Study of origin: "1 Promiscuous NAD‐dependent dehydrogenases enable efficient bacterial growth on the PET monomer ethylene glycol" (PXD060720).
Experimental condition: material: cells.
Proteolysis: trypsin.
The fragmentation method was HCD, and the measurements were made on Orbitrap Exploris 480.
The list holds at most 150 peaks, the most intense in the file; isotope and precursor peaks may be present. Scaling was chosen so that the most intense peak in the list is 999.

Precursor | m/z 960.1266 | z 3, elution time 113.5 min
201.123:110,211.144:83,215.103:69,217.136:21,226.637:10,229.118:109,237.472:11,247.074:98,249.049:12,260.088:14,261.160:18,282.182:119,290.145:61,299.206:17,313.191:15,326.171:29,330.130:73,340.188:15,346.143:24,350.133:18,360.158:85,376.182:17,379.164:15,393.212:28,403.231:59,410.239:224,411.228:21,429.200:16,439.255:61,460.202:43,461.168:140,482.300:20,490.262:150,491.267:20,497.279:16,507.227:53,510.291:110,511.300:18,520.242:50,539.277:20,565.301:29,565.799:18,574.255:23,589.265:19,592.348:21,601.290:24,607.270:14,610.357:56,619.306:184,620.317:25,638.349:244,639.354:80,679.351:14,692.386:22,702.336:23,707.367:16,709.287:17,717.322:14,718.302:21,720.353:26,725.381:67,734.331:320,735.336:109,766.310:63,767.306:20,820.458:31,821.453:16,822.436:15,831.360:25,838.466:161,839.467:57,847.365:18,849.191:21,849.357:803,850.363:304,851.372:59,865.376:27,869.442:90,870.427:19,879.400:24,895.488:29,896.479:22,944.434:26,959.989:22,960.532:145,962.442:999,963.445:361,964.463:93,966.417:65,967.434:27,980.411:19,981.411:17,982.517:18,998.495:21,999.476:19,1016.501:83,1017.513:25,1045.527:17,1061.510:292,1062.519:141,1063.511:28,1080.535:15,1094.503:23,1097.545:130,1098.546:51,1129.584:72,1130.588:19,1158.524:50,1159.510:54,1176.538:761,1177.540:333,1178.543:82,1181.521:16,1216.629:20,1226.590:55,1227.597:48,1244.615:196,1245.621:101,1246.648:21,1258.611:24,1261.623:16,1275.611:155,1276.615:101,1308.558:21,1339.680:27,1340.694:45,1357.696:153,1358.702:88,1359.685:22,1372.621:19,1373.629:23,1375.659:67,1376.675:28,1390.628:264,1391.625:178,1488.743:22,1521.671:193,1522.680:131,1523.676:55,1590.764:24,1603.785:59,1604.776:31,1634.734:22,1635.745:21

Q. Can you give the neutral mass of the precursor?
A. Neutral mass: 2877.358 Da; formula: (m/z − 1.00728) × 3.

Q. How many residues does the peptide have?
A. Length: 26 residues.

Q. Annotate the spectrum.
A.
y2: 290.145
y3: 403.231
y4: 490.262
y5: 619.306
y6: 734.331
y7: 849.357
y8: 962.442
y9: 1061.510
y10: 1176.538
y11: 1275.611
y12: 1390.628
y13: 1521.671
b2: 229.118
b3: 326.171
b4: 439.255
b5: 510.291
b6: 638.349
b7: 725.381
b8: 838.466
b9: 895.488
b10: 982.517
b11: 1097.545
b12: 1244.615
b13: 1357.696
b14: 1488.743
y5-H2O: 601.290
y8-H2O: 944.434
y10-H2O: 1158.524
y10-NH3: 1159.510
y12-H2O: 1372.621
b7-H2O: 707.367
b8-H2O: 820.458
b13-H2O: 1339.680
a2: 201.123
a5: 482.300
a6: 610.357
internal-PL: 211.144
internal-DV: 215.103
internal-MD: 247.074
internal-GSD: 260.088
internal-FL: 261.160
internal-PLA: 282.182
internal-DVD: 330.130
internal-EPL: 340.188
internal-MDV: 346.143
internal-SDF: 350.133
internal-LMD: 360.158
internal-PLAQ: 410.239
internal-DVDV: 429.200
internal-MDVD: 461.168
internal-DFLM: 507.227
y4 isotope: 491.267
b6 isotope: 639.354
y6 isotope: 735.336
b8 isotope: 839.467
y7 isotope: 850.363
y7 2nd isotope: 851.372
y8 isotope: 963.445
y9 isotope: 1062.519
b11 isotope: 1098.546
y10 isotope: 1177.540
y10 2nd isotope: 1178.543
b12 isotope: 1245.621
y11 isotope: 1276.615
b13 isotope: 1358.702
y12-H2O isotope: 1373.629
y12 isotope: 1391.625
y13 isotope: 1522.680
y13 2nd isotope: 1523.676

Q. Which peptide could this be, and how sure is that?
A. VEPLAQSLGSDFLMDVDVLDDESLDR (0.99)

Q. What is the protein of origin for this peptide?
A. Enoyl-[acyl-carrier-protein] reductase [NADH] (Pden_1651, A1B2K4), residues 49 to 74.

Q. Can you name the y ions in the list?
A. y2, y3, y4, y5, y6, y7, y8, y9, y10, y11, y12 and y13.

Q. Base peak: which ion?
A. The ion y8 gives the peak at m/z 962.442; it corresponds to the last 8 residues (LDDESLDR), charge 1+.